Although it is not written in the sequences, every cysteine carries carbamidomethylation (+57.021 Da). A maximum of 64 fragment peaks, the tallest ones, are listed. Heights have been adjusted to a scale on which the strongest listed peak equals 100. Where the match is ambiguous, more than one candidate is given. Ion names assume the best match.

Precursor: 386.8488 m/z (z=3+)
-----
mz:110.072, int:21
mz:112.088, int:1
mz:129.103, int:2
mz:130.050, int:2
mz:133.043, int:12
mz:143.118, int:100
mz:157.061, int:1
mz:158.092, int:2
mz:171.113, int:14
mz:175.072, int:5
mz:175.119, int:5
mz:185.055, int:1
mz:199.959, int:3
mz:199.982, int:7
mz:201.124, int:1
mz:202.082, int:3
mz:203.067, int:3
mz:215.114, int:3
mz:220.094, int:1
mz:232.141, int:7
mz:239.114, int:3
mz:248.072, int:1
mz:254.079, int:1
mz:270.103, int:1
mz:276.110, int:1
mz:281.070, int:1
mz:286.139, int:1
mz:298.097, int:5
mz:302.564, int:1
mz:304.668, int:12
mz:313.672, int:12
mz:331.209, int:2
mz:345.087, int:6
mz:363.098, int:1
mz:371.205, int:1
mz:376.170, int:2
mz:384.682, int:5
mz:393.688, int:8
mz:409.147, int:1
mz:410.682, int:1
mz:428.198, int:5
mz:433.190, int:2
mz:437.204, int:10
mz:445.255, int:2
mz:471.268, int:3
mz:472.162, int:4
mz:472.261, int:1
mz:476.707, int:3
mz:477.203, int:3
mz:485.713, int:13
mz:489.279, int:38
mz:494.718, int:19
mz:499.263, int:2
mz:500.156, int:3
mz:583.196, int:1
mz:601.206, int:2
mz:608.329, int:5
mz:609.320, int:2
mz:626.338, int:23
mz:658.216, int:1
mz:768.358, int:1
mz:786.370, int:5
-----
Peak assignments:
175.119 → y1+
232.141 → y2+
331.209 → y3+
489.279 → y5+
626.338 → y6+
313.672 → y6++
786.370 → y7+
393.688 → y7++
437.204 → y8++
494.718 → y9++
171.113 → b2+
286.139 → b3+
158.092 → y1-NH3+
215.114 → y2-NH3+
371.205 → y4-NH3+
471.268 → y5-H2O+
608.329 → y6-H2O+
304.668 → y6-H2O++
768.358 → y7-H2O+
384.682 → y7-H2O++
428.198 → y8-H2O++
485.713 → y9-H2O++
143.118 → a2+
175.072 → internal DS-CO
185.055 → internal DS-H2O
203.067 → internal DS
239.114 → internal HT
248.072 → internal SC
270.103 → internal CH-CO
298.097 → internal CH
345.087 → internal DSC-H2O
363.098 → internal DSC
500.156 → internal DSCH
110.072 → H immonium
112.088 → R-NH3 immonium
133.043 → C(cam) immonium
Best hit: GLDSCHTGVGR - 0.99
Mods: only the fixed ones
Formula: C45H75N17O17S
Explained intensity: 87%
Source protein: Transferrin-like domain-containing protein (GEV33_008718, A0A8J6LC27)
Neutral mass: 1157.525 Da

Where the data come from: organism=Tenebrio molitor. Peptides were produced with trypsin as the protease. Measured on Q Exactive HF (HCD).